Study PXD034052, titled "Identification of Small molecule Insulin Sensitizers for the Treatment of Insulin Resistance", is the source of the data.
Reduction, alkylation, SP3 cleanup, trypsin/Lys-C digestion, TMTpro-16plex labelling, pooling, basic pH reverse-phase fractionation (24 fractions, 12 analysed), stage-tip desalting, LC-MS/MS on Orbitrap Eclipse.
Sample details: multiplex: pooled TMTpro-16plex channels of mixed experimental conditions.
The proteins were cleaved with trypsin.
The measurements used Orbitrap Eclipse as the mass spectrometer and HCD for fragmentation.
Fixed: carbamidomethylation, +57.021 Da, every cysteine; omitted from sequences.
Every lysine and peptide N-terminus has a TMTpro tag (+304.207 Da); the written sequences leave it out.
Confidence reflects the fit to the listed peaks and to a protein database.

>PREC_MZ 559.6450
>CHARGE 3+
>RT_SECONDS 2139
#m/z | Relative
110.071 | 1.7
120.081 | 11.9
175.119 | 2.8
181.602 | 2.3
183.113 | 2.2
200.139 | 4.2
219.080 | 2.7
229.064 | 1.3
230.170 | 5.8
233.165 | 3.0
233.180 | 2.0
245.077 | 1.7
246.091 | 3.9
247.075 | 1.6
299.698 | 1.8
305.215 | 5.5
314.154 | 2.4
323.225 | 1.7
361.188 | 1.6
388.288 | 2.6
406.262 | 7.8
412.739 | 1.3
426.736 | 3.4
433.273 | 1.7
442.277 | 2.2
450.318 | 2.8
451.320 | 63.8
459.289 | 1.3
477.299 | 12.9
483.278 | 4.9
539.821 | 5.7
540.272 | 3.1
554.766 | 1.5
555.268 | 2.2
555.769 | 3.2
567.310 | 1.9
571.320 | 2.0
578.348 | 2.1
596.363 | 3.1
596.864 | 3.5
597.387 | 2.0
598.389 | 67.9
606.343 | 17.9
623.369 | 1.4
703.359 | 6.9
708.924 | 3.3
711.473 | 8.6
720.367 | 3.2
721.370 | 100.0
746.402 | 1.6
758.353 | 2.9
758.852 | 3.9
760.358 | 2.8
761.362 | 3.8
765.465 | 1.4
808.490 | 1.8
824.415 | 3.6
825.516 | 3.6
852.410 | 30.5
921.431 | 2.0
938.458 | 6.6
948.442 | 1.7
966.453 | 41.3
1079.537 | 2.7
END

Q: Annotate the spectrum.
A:
451.320	y1 +K
598.389	y2 +F
299.698	y2++
711.473	y3 +L
825.516	y4 +N
406.262	b1 +T
477.299	b2 +A
606.343	b3 +E
721.370	b4 +D
852.410	b5 +M
966.453	b6 +N
1079.537	b7 +L
808.490	y4-NH3
459.289	b2-H2O
703.359	b4-H2O
948.442	b6-H2O
578.348	a3
824.415	a5
938.458	a6
219.080	internal-DM-CO
245.077	internal-ED
246.091	internal-MN
247.075	internal-DM
120.081	imm F
305.215	cleaved tag

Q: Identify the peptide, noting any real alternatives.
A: TAEDMNLFK [99%]